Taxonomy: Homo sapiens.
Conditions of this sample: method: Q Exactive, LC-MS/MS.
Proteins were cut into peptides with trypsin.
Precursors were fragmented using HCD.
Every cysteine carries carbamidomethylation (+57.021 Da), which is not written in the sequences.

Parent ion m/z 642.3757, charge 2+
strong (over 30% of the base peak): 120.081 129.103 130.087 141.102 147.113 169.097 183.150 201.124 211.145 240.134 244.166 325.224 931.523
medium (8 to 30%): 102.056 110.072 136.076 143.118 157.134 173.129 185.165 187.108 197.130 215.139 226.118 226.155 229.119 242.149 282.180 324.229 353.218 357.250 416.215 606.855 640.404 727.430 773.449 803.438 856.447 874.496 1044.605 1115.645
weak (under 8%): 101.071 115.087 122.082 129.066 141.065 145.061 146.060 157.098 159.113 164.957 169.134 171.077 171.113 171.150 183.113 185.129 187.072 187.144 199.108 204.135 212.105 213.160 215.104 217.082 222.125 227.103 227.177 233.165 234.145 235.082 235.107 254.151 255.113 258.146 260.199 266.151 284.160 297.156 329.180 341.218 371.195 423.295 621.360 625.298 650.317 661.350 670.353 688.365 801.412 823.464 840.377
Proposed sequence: APAIGFSPSVLPK (confidence 99%)
Modified residues: none | Formula: C61H98N14O16 | Matched intensity: 69% | Protein match: Phosphatidylinositol 3-kinase C2 domain-containing subunit gamma (PIK3C2G, O75747) | Protein positions: 104-116 | Protein's organism: Homo sapiens | Measured neutral mass: 1282.737 Da | Order not shown by the fragments: P8-V10
Fragment annotation: 120.081 immonium F, 129.103 y1-H2O, 130.087 y1-NH3, 141.102 a2, 143.118 IG-CO internal, 147.113 y1, 157.134 AI-CO internal, 159.113 SV-CO internal, 169.097 b2, 171.113 IG internal, 183.150 LP-CO internal, 185.129 AI internal, 185.165 VL-CO internal, 187.108 SV internal, 211.145 LP internal, 213.160 VL internal, 222.125 b3-H2O, 226.155 y2-H2O, 235.107 FS internal, 240.134 b3, 242.149 AIG internal, 244.166 y2, 266.151 PSV-H2O internal, 282.180 PAI internal, 284.160 PSV internal, 325.224 a4, 353.218 b4, 357.250 y3, 371.195 SPSV internal, 606.855 y12++, 640.404 y6, 727.430 y7, 874.496 y8, 931.523 y9, 1044.605 y10, 1115.645 y11